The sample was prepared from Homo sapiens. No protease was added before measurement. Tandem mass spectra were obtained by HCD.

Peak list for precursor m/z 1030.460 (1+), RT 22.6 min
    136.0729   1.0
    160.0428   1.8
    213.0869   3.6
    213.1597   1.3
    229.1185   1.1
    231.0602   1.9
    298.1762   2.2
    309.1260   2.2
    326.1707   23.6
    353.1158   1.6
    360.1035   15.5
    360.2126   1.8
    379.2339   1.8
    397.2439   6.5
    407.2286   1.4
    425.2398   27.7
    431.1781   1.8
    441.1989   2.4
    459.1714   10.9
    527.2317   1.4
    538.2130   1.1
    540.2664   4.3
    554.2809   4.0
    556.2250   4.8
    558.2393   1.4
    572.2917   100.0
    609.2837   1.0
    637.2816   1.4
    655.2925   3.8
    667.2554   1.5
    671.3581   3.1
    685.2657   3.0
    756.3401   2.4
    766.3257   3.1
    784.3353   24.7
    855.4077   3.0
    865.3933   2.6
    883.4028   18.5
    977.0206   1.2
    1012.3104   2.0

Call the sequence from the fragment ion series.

The precursor ion at m/z 1030.460 carries charge 1+, so its neutral mass is 1029.453 Da.

With water plus a proton (19.018) as the starting point, the y ladder from the C-terminus reads:
y? 360.2126: +341.1948 = an open gap
y? 572.2917: +212.0791 = possibly D + P
y? 671.3581: +99.0664 = V
Whole peptide (MH+) minus the last y ion: 359.10 = an open gap

For the b series, read from the N-terminus and start from a proton (1.007):
b2 231.0602: +230.0529 = a mass that would fit D + D
b3 360.1035: +129.0433 = E
b4 459.1714: +99.0679 = V
b5 556.2250: +97.0536 = P
b7 784.3353: +228.1103 = possibly D + L/I, or E + V, or M + P
b8 883.4028: +99.0675 = V
The gap from the last b ion to the whole peptide (MH+, less water) is 129.05, which corresponds to E

Joining the ladders at b 556.2250 and y 360.2126: 115.03 = D
Joining the ladders at b 784.3353 and y 360.2126: 113.08 = L/I

What the steps support is {230.0529}EVPDLVE; they leave the rest open. L stands for leucine or isoleucine, which have the same mass.

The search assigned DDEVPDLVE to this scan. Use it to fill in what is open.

230.0529 = DD (calculated 230.054)
Total: 1029.450 Da calculated, 1029.453 Da from the precursor.

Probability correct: 99%
Peak assignments: PD internal = 213.0869; LV internal = 213.1597; y2-H2O = 229.1185; b2 = 231.0602; EVP internal = 326.1707; b3 = 360.1035; y3 = 360.2126; VPDL internal = 425.2398; a4 = 431.1781; DEVP internal = 441.1989; b4 = 459.1714; b5-H2O = 538.2130; y5-H2O = 554.2809; b5 = 556.2250; y5 = 572.2917; y6 = 671.3581; a7 = 756.3401; b7-H2O = 766.3257; b7 = 784.3353; a8 = 855.4077; b8-H2O = 865.3933; b8 = 883.4028